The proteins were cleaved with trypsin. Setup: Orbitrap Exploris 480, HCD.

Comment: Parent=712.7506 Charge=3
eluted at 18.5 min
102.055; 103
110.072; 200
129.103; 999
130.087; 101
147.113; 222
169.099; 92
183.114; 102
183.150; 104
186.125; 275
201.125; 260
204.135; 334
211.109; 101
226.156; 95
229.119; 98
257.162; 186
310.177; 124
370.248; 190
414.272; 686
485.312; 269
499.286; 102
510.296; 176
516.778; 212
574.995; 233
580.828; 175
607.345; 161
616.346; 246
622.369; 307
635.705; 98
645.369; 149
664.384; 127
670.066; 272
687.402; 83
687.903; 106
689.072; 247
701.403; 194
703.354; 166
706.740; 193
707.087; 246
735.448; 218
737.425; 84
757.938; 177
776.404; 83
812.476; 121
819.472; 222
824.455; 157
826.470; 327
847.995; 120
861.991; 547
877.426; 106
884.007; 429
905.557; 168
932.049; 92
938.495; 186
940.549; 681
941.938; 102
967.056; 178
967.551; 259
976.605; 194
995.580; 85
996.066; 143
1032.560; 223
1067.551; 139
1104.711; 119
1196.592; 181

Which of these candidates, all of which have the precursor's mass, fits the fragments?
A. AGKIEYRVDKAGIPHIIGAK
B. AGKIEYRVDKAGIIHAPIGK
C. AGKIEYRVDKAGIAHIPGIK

It's B: AGKIEYRVDKAGIIHAPIGK. b and y ions that find a matching peak: 16 for A, 24 for B and 18 for C.

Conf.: 0.99
Ion assignments: 147.113 -> y1+ | 204.135 -> y2+ | 414.272 -> y4+ | 485.312 -> y5+ | 622.369 -> y6+ | 735.448 -> y7+ | 905.557 -> y9+ | 976.605 -> y10+ | 819.472 -> y15++ | 884.007 -> y16++ | 940.549 -> y17++ | 670.066 -> y18+++ | 689.072 -> y19+++ | 257.162 -> b3+ | 370.248 -> b4+ | 499.286 -> b5+ | 1032.560 -> b9+ | 516.778 -> b9++ | 580.828 -> b10++ | 616.346 -> b11++ | 701.403 -> b13++ | 757.938 -> b14++ | 826.470 -> b15++ | 861.991 -> b16++ | 967.056 -> b18++ | 995.580 -> b19++ | 129.103 -> y1-H2O+ | 130.087 -> y1-NH3+ | 186.125 -> y2-H2O+ | 996.066 -> y18-NH3++ | 607.345 -> b11-H2O++ | 706.740 -> parent-H2O+++ | 169.099 -> AP internal | 102.055 -> imm. E | 110.072 -> imm. H | 967.551 -> b18++ isotope